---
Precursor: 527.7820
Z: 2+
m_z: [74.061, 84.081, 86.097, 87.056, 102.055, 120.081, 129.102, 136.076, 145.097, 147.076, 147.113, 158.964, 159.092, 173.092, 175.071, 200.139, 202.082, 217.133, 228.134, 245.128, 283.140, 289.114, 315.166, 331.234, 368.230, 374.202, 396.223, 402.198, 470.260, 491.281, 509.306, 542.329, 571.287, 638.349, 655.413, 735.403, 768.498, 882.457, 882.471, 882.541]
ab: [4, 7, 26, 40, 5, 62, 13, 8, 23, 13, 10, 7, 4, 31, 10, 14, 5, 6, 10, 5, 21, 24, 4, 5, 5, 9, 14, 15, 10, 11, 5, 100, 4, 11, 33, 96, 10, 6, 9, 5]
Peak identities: y7 = 735.403 | imm. F = 120.081 | b2 = 173.092 | a2 = 145.097 | y1-H2O = 129.102 | y6 = 638.349 | y5 = 491.281 | y1 = 147.113 | y8 = 882.471 | imm. K-NH3 = 84.081 | a1 = 74.061
What it could be: {"TAFPFTGSVK": "99%"}
Calculated mass: 1053.5495 Da; Mass error: -0.0 ppm; Bonds covered: 5 of 9; From protein: Uncharacterized protein (NCAV_0277, A0A2K5APB1); Residues: 167-176; Observed mass: 1053.549 Da; Residues whose order the peaks leave open: T1-A2, T6-V9

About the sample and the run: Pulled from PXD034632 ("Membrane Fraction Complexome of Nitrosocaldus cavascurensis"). Sample: Candidatus Nitrosocaldus cavascurensis. Sample conditions: material: cell membrane fraction; medium: freshwater medium with 1 mM ammonium chloride and 1 mM pyruvate; setting: bioreactor batch culture at 68 °C, pH 7.0; extract: n-dodecyl-beta-D-maltoside solubilized membrane proteins, blue-native PAGE gel bands. The digest was prepared with trypsin. The experiment used Q Exactive HF as its mass spectrometer. Processing: isotope clusters collapsed and converted to charge 1; other peaks left as measured.